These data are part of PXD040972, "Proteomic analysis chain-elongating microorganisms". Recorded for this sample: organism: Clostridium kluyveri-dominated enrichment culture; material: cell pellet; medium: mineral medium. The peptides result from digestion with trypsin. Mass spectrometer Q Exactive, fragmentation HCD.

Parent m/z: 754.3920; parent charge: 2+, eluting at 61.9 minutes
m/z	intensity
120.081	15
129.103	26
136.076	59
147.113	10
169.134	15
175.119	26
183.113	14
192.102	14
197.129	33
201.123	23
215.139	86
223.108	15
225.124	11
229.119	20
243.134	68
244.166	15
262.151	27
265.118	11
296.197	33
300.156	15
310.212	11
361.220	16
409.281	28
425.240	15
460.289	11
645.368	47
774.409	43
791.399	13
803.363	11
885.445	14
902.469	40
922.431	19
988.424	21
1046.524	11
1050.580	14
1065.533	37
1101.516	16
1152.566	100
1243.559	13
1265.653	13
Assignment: ELISYQEGQVVSR
Estimated confidence: confident, 99%
Modifications: none
Matched intensity: 63%
Cleavages seen: 10 of 12
Measured neutral mass: 1506.769 Da
Residues the ladder does not order: E1-L2, G8-Q9
Peak labels:
immonium Y	136.08
y1	175.12
internal IS-H2O	183.11
internal IS	201.12
a2	215.14
b2-H2O	225.12
b2	243.13
y2	262.15
y3	361.22
b4-H2O	425.24
y4	460.29
y6	645.37
y7	774.41
y8-NH3	885.45
y8	902.47
y9	1065.53
y10	1152.57
y11	1265.65